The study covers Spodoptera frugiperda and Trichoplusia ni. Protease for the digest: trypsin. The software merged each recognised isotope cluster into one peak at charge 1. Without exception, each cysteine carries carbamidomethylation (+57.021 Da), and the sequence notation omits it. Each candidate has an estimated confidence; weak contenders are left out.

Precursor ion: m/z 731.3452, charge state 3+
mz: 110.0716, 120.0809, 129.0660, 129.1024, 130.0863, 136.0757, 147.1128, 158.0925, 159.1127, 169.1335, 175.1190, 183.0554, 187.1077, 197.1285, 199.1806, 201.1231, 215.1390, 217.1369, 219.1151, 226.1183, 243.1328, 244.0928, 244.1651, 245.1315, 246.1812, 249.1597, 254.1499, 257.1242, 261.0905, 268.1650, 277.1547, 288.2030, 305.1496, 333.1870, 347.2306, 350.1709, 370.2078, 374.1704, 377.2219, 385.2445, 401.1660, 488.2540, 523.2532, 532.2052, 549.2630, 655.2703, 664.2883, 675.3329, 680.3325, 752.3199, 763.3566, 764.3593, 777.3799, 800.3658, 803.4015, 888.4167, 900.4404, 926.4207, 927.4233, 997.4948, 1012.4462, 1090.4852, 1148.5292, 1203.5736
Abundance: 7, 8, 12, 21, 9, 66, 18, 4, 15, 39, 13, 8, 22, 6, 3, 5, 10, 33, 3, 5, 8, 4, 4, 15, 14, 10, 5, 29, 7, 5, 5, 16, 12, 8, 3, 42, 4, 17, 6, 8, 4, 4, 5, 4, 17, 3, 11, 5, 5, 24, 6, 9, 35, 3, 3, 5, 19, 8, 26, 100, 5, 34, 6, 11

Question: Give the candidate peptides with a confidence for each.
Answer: LMELENADKNEQPSSEMVK
Posterior probability: 99%
Next best: none close

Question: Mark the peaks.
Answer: 777.38 (y7) | 217.14 (a2) | 129.10 (y1-H2O) | 147.11 (y1) | 374.17 (b3) | 245.13 (b2) | 246.18 (y2) | 130.09 (y1-NH3) | 1148.53 (y10) | 377.22 (y3) | 888.42 (y8-NH3) | 680.33 (y6) | 488.25 (y4-H2O) | 800.37 (b14++)